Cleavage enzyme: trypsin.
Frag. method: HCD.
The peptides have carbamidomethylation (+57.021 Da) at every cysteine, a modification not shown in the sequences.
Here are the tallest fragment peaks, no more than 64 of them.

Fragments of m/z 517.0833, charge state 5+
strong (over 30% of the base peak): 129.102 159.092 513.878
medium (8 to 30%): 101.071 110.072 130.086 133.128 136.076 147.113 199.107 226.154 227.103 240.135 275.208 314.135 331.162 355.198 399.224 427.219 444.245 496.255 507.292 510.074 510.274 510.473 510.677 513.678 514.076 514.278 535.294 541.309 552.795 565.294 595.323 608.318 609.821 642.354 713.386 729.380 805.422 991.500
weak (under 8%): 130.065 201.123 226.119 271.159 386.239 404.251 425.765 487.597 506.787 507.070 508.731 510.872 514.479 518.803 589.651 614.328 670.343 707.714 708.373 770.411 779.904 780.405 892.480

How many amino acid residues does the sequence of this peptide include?
21 residues.

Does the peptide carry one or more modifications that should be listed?
No reportable modification.

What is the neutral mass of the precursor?
2580.380 Da, calculated as (m/z − 1.00728) × 5.

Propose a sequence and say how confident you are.
1. KSDIPEKPKTPQQLWYTHEKK (confidence 99%)

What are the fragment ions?
| m/z | ion |
|---|---|
| 101.071 | Q immonium |
| 110.072 | H immonium |
| 129.102 | y1-H2O |
| 130.086 | y1-NH3 |
| 136.076 | Y immonium |
| 147.113 | y1 |
| 159.092 | W immonium |
| 199.107 | b2-NH3 |
| 226.119 | int(PQ) |
| 226.154 | int(KP) |
| 227.103 | int(PE) |
| 271.159 | y4(2+) |
| 275.208 | y2 |
| 314.135 | b3-NH3 |
| 331.162 | b3 |
| 355.198 | int(PEK) |
| 386.239 | y3-H2O |
| 404.251 | y3 |
| 427.219 | b4-NH3 |
| 444.245 | b4 |
| 496.255 | y7(2+) |
| 513.678 | prec-NH3(5+) |
| 513.878 | prec-NH3(5+) iso1 |
| 514.076 | prec-NH3(5+) iso2 |
| 514.278 | prec-NH3(5+) iso3 |
| 552.795 | y8(2+) |
| 595.323 | y14(3+) |
| 608.318 | y9-NH3(2+) |
| 642.354 | y5 |
| 670.343 | b6 |
| 713.386 | y17(3+) |
| 729.380 | y11(2+) |
| 779.904 | y12(2+) |
| 780.405 | y12(2+) iso1 |
| 805.422 | y6 |
| 892.480 | y14(2+) |
| 991.500 | y7 |

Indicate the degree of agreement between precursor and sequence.
Compared with the calculated m/z (517.0813), the error amounts to +3.9 ppm.